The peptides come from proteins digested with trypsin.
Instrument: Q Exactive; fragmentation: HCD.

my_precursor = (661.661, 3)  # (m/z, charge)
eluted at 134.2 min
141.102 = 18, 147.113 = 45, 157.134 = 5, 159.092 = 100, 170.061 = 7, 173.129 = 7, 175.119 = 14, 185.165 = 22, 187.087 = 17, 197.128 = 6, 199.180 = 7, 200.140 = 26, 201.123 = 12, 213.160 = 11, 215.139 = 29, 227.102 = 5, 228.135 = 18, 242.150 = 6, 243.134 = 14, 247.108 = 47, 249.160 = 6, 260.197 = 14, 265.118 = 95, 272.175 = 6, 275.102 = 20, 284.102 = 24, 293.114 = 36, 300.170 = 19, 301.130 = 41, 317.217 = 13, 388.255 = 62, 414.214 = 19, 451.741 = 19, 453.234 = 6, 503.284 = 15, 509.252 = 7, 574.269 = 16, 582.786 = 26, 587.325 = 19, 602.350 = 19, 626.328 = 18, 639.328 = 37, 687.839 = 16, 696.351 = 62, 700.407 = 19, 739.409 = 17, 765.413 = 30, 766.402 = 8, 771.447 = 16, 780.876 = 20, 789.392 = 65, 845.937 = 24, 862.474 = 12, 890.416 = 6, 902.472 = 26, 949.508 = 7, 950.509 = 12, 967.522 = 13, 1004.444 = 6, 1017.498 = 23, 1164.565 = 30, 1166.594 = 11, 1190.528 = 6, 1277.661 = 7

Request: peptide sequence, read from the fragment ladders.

Precursor (3+) at m/z 661.661: neutral mass 1981.961 Da.

y ladder from the C-terminus, baseline water + proton = 19.018:
y1 147.113: +128.095 = K
y2 260.197: +113.084 = L/I
y3 317.217: +57.020 = G
y4 388.255: +71.038 = A
y5 503.284: +115.029 = D
y6 602.350: +99.066 = V
y7 765.413: +163.063 = Y
y8 902.472: +137.059 = H
y9 1017.498: +115.026 = D
y10 1164.565: +147.067 = F
y11 1277.661: +113.096 = L/I
Gap between the last y ion and the whole peptide (MH+): 705.31 = an unassigned stretch

These steps get as far as <gap 705.31>LFDHYVDAGLK, leaving the gaps open. I and L are not distinguished.

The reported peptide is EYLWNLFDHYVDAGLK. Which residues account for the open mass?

EYLWN weighs 705.312, for the gap of 705.31.
Its calculated mass is 1981.957 Da, and the precursor gives 1981.961.

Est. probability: 99%
Matched peaks: 159.092: immonium W, 265.118: a(2), 789.392: y(13)++, 388.255: y(4), 696.351: y(12)++, 147.113: y(1), 301.130: int. WN, 639.328: y(11)++, 293.114: b(2), 765.413: y(7), 1164.565: y(10), 582.786: y(10)++, 200.140: int. NL-CO, 902.472: y(8), 845.937: y(14)++, 1017.498: y(9), 780.876: y(13)-NH3++, 275.102: b(2)-H2O, 451.741: y(8)++, 414.214: int. LWN, 602.350: y(6), 300.170: int. LW, 228.135: int. NL, 687.839: y(12)-NH3++, 574.269: b(4)-H2O, 503.284: y(5), 260.197: y(2), 317.217: y(3), 509.252: y(9)++, 1277.661: y(11), 242.150: int. AGL, 272.175: int. LW-CO